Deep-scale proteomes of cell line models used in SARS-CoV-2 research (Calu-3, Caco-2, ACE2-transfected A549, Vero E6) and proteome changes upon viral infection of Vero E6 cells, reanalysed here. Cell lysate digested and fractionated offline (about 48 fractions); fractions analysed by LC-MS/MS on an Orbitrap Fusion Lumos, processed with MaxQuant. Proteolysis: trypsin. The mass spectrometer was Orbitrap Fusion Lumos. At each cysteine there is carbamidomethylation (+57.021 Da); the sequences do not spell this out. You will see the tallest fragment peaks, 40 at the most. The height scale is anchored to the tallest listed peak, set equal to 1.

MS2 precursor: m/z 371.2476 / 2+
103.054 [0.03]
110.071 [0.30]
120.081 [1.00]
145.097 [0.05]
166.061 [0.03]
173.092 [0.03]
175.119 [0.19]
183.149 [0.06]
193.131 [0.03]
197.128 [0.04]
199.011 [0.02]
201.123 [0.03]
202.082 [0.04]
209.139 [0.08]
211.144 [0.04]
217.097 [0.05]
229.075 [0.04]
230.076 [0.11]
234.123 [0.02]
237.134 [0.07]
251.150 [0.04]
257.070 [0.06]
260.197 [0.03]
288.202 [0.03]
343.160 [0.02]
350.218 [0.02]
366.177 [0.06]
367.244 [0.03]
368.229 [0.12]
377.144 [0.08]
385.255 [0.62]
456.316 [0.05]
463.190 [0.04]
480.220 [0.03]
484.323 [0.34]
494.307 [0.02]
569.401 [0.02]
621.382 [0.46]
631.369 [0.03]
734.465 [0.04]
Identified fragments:
260.197 y2 +IK
456.316 y4 +PV
569.401 y5 +L
173.092 b2 +TA
145.097 a2
Candidates, best first:
* TALPVIK (prob. 90%)
Calculated mass: 740.4796 Da
Precursor mass error: +1.4 ppm
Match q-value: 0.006
Residues the ladder does not order: T1-A2, P4-V5, I6-K7